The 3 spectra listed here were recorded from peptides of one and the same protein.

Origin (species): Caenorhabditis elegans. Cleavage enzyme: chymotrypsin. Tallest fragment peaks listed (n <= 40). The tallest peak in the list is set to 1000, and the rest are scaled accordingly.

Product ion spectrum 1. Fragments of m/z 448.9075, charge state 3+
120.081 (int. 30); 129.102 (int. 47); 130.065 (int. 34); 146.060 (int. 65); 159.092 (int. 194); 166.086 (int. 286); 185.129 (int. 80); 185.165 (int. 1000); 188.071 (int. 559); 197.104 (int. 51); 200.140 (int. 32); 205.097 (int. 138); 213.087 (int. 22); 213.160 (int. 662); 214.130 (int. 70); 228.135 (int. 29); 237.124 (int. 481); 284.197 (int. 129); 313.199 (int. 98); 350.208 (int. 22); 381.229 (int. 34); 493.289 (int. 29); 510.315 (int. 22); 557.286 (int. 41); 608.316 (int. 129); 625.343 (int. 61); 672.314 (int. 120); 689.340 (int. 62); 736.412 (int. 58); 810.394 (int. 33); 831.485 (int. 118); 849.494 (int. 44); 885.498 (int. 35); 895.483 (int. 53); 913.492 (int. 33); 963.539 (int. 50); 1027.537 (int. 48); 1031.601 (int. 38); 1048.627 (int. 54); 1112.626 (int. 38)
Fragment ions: 205.097 [y1 +W], 214.130 [b2 +GR], 313.199 [b3 +V], 557.286 [b5 +PM[Oxidation]], 672.314 [b6 +D], 913.492 [b8 +KL], 1027.537 [b9 +N], 197.104 [b2-NH3], 493.289 [b5-CH4SO], 608.316 [b6-CH4SO], 736.412 [b7-CH4SO], 849.494 [b8-CH4SO], 895.483 [b8-H2O], 963.539 [b9-CH4SO], 885.498 [a8], 159.092 [imm(W)]
Call: GRVPM[Oxidation]DKLNLW (prob. 99%)

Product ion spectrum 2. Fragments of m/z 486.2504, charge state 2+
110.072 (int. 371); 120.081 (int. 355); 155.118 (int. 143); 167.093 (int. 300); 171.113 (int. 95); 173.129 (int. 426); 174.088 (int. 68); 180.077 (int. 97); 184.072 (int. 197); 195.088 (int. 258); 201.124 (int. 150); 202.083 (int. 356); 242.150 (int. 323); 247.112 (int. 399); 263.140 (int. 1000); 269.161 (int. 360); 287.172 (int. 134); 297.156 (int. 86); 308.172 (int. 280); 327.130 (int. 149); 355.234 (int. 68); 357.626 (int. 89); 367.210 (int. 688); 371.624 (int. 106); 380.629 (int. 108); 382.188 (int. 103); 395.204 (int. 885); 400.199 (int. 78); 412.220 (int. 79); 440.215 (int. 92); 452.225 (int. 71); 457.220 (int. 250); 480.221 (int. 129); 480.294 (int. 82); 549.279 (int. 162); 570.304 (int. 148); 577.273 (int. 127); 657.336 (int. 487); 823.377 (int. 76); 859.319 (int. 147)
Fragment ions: 263.140 [y2 +PF], 400.199 [y3 +H], 457.220 [y4 +G], 570.304 [y5 +I], 657.336 [y6 +S], 202.083 [b3 +GGS], 382.188 [y3-H2O], 184.072 [b3-H2O], 297.156 [b4-H2O], 174.088 [a3], 308.172 [int IGH], 395.204 [int SIGH], 110.072 [imm(H)], 120.081 [imm(F)]
Call: GGSLSIGHPF (prob. 99%)

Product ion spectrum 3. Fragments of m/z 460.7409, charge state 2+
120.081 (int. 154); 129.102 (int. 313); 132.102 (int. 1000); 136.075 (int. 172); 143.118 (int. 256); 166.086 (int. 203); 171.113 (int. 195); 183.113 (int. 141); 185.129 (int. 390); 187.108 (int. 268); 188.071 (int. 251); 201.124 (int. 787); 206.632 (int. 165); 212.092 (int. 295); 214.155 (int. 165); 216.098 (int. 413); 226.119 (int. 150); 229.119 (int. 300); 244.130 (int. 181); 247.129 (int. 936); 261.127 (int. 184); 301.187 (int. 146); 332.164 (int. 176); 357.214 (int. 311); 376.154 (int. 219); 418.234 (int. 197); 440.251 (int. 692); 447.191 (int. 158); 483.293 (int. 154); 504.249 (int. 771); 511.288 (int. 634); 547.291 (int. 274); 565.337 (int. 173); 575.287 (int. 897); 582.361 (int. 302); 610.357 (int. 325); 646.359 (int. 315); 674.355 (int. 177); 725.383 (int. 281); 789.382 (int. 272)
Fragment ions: 132.102 [y1 +L], 247.129 [y2 +D], 244.130 [b2 +KD], 357.214 [b3 +L], 504.249 [b4 +M[Oxidation]], 575.287 [b5 +A], 674.355 [b6 +V], 789.382 [b7 +D], 229.119 [y2-H2O], 226.119 [b2-H2O], 440.251 [b4-CH4SO], 511.288 [b5-CH4SO], 610.357 [b6-CH4SO], 725.383 [b7-CH4SO], 547.291 [a5], 646.359 [a6], 332.164 [int LM[Oxidation]A], 376.154 [int DLM[Oxidation]], 447.191 [int DLM[Oxidation]A]
Call: KDLM[Oxidation]AVDL (prob. 99%)

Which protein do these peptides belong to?
Probable 3-ketoacyl-CoA thiolase (hadb-1, P34255).

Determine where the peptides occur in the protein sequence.
KDLMAVDL (44-51), GRVPMDKLNLW (384-394), GGSLSIGHPF (395-404).

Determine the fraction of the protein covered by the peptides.
The peptides cover 29 of the 448 residues, i.e. 6%.